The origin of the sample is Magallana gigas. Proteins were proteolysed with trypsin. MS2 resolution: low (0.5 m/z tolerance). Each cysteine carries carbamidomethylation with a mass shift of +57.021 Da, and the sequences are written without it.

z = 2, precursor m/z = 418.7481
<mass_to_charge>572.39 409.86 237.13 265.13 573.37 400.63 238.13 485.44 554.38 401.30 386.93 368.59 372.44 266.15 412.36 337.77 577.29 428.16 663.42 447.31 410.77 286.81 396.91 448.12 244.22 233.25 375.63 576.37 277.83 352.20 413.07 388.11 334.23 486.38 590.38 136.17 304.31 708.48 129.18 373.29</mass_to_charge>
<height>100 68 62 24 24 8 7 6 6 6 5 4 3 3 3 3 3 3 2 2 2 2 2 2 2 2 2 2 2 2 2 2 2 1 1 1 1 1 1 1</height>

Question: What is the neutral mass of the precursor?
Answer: The calculation (m/z − 1.00728) × 2 returns 835.482 Da.

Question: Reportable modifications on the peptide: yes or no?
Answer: The answer is no.

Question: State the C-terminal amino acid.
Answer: K = lysine.

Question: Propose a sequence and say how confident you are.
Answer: TYSIKPK
Probability correct: 0.99

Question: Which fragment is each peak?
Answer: y2 +PK = 244.22, y3 +K = 372.44, y4 +I = 485.44, y5 +S = 572.39, y5++ = 286.81, b2 +TY = 265.13, y5-H2O = 554.38, b4-H2O = 447.31, a2 = 237.13, parent-H2O++ = 409.86, y3 isotope = 373.29, y4 isotope = 486.38, y5 isotope = 573.37

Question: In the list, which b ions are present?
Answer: b2.

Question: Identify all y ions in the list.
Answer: y2, y3, y4 and y5.

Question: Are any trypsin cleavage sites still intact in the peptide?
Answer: Zero.

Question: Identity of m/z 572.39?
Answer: The ion y5 gives the peak at m/z 572.39; it corresponds to the last 5 residues (SIKPK), charge 1+.